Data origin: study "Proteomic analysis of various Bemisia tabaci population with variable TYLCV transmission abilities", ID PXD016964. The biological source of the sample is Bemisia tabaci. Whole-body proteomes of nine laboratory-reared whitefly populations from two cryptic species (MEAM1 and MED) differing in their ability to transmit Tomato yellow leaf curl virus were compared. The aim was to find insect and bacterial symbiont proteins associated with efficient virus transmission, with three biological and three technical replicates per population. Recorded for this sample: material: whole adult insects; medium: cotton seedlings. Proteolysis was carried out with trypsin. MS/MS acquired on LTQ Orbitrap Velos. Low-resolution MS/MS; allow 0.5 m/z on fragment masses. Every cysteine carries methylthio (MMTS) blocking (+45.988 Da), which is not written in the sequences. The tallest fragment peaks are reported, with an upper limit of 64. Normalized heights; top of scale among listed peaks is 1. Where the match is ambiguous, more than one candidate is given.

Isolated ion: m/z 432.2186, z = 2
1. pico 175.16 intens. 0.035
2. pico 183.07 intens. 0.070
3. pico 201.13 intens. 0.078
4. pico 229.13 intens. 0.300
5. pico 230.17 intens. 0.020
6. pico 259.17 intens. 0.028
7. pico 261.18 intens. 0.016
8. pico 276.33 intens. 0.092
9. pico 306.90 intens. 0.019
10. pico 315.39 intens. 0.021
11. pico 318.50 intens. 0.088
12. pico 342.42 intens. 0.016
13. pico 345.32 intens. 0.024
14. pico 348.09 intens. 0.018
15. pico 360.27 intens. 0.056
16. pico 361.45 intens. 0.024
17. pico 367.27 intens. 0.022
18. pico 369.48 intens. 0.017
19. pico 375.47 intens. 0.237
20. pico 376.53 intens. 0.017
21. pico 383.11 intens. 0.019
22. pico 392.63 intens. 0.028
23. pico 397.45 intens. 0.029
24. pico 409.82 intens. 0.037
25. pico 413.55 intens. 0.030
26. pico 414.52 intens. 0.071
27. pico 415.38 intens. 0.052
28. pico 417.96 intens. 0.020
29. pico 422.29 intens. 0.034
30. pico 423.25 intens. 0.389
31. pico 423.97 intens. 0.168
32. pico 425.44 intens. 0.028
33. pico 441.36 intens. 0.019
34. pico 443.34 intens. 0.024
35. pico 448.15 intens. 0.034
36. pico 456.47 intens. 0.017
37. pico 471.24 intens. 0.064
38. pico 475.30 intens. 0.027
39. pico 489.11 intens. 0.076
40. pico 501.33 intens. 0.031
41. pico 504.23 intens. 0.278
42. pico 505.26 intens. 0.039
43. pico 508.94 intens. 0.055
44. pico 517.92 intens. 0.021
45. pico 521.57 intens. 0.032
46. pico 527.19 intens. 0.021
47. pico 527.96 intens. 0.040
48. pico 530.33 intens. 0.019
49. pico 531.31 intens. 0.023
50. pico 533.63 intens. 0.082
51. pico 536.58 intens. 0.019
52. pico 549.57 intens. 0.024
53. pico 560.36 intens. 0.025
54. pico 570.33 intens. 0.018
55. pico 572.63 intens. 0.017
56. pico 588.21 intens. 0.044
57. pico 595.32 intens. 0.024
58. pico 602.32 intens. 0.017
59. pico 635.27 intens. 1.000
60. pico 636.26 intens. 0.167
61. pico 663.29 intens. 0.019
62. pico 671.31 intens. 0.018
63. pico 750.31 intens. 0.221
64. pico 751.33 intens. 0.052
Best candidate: IDMEVTR (very strong, 99%)
Theoretical neutral mass: 862.4219 Da
Bond coverage: 6 of 6
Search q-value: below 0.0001
Protein: Uncharacterized protein (BEMITA_LOCUS11092, A0A9P0F5A0)
Residues: 101-107
Taxon: Bemisia tabaci
Residues the ladder does not order: none
Interpreted peaks: 175.16 y1; 276.33 y2; 504.23 y4; 635.27 y5; 318.50 y5²⁺; 750.31 y6; 229.13 b2; 360.27 b3; 489.11 b4; 588.21 b5; 259.17 y2-NH3; 471.24 b4-H2O; 201.13 a2; 375.47 y3 or y6²⁺; 423.25 precursor-H2O²⁺; 505.26 y4 isotope; 636.26 y5 isotope; 751.33 y6 isotope